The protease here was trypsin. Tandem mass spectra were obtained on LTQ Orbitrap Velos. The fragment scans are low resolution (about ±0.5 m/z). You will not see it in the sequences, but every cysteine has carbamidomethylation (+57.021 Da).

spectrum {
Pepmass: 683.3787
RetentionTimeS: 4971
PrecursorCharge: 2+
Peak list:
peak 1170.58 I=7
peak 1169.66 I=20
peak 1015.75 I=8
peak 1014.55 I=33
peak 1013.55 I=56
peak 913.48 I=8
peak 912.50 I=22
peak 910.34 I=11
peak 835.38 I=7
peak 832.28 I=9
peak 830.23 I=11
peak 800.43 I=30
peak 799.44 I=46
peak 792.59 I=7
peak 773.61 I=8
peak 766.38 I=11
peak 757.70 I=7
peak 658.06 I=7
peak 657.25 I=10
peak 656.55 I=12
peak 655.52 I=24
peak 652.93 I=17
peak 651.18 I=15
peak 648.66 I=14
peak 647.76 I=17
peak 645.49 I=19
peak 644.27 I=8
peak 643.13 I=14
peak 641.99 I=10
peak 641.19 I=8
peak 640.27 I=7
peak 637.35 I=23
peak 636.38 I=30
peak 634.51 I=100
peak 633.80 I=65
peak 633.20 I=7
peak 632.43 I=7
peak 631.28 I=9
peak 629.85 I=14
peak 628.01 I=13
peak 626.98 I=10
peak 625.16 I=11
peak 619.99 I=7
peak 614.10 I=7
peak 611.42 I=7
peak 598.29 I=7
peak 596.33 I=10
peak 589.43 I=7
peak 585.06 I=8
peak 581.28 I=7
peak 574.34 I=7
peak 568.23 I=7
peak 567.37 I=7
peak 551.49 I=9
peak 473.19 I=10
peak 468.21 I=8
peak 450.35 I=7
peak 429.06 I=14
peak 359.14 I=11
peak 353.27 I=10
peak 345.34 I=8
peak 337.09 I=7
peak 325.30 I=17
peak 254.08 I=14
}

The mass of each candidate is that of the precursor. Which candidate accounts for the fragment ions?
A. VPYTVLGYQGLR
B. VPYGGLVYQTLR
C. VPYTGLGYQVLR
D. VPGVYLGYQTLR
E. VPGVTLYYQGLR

Answer: E

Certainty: firm, 99%
Identified fragments: 633.80 -> y11^2+, 1013.55 -> y8, 799.44 -> y6, 1014.55 -> y8 isotope, 636.38 -> y5, 800.43 -> y6 isotope, 912.50 -> y7, 1169.66 -> y10, 325.30 -> a4, 254.08 -> b3, 353.27 -> b4, 473.19 -> y4, 913.48 -> y7 isotope, 345.34 -> y3, 1170.58 -> y10 isotope, 567.37 -> b6